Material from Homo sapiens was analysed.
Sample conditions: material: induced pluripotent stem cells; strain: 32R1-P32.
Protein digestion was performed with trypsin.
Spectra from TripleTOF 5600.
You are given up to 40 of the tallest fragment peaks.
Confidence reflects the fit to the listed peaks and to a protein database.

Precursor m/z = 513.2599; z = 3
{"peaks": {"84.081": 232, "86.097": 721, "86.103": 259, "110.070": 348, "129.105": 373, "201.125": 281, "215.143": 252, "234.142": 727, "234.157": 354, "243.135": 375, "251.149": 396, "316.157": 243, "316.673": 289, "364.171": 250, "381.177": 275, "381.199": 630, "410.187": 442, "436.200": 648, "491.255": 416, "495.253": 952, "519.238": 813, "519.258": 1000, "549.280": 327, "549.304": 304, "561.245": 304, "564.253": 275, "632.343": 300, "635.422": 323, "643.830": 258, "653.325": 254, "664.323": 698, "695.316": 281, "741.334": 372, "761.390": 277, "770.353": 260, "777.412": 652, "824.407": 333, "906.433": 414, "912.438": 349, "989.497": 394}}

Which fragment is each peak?
b4 519.258, b8²⁺ 495.253, y2 234.142, Imm-L/I 86.097, y6 664.323, y7 777.412, y4 436.200, b6²⁺ 381.199, y8 906.433, b2 251.149, b8 989.497, internal LE 243.135, y1-H2O 129.105, Imm-H 110.070, y5 549.280, b5 632.343, b5²⁺ 316.673, internal IS 201.125, b6 761.390, b11-H2O²⁺ 643.830, internal LE-CO 215.143, Imm-K-NH3 84.081

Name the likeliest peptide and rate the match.
HLMHLELDISDSK
Match confidence: very strong
Also possible: nothing close

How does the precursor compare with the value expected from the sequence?
The expected m/z is 513.2608, making the error -1.8 ppm.

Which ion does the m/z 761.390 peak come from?
That peak, m/z 761.390, is b6: the first 6 residues (HLMHLE), charge 1+.